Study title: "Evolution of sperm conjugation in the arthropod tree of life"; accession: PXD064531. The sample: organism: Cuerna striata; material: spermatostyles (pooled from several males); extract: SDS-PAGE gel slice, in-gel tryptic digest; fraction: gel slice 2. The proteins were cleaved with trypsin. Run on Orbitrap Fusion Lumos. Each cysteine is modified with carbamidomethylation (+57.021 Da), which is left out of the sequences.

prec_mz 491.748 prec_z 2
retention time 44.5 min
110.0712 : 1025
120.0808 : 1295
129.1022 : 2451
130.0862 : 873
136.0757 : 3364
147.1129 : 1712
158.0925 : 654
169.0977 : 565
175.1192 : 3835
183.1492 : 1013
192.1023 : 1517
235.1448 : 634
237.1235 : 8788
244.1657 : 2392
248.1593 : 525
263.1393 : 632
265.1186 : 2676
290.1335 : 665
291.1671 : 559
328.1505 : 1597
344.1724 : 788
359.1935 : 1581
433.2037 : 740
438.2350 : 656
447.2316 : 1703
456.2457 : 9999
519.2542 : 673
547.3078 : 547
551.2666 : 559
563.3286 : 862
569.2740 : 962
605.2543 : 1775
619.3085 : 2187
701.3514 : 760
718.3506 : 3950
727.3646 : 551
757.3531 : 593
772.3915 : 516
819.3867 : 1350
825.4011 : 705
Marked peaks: 129.10 y1-H2O, 130.09 y1-NH3, 136.08 Imm-Y, 147.11 y1, 235.14 int YV-CO, 237.12 a2, 263.14 int YV, 265.12 b2, 359.19 y3, 438.24 y4-H2O, 456.25 y4, 619.31 y5, 701.35 y6-NH3
Ranked matches:
1. TYVYPPDK, probability 98%
Theoretical neutral mass: 981.4807 Da
Matched intensity: 53%
Backbone bonds with an ion: 5 of 7
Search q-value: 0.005